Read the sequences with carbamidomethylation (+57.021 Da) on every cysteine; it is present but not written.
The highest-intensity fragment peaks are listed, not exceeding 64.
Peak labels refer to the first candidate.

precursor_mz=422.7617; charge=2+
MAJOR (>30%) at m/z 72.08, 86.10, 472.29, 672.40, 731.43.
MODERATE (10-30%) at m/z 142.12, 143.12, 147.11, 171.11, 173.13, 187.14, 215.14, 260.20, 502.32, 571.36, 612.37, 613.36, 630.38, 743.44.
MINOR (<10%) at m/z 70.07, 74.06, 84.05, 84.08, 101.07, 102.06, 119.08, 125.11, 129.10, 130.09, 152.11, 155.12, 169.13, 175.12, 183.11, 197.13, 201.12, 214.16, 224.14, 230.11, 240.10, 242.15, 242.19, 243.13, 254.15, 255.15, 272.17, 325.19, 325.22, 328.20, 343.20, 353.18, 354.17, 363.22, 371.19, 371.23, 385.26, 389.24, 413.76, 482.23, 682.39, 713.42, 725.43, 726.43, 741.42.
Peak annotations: imm L/I at 86.10 | y6 at 731.43 | a2 at 187.14 | y5 at 630.38 | y2 at 260.20 | y5-NH3 at 613.36 | y4 at 502.32 | y5-H2O at 612.37 | b2 at 215.14 | y1 at 147.11 | imm Q at 101.07 | TQ internal at 230.11 | y1-H2O at 129.10 | y3 at 389.24 | imm T at 74.06 | b2-H2O at 197.13 | QL internal at 242.15 | imm E-H2O at 84.05 | y1-NH3 at 130.09 | b3 at 343.20 | LE internal at 243.13 | b3-H2O at 325.19 | imm K-NH3 at 84.08 | y6-H2O at 713.42 | precursor-H2O++ at 413.76 | QL-CO internal at 214.16 | y2-H2O at 242.19 | imm E at 102.06
Plausible peptides:
  LTQLELK - confident, 99%
Modifications: none
Elemental formula: C38H69N9O12
Calculated mass: 843.5066 Da
Precursor error: +2.7 ppm
Cleavages seen: 6 of 6
Measured neutral mass: 843.509 Da
Stretches of unproven order: none

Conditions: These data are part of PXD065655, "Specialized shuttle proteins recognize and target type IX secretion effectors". The analysed material came from Flavobacterium johnsoniae. Experimental condition: strain: CJ1827 (streptomycin-resistant derivative of ATCC 17061); material: cell lysate; medium: Casitone Yeast Extract (CYE); extract: anti-GFP co-immunoprecipitation after DSSO cross-linking. Cleavage enzyme: trypsin. Instrument = Q Exactive Plus. These are deconvoluted peaks, so an ion of higher charge, the precursor included, can appear at its 1+ m/z.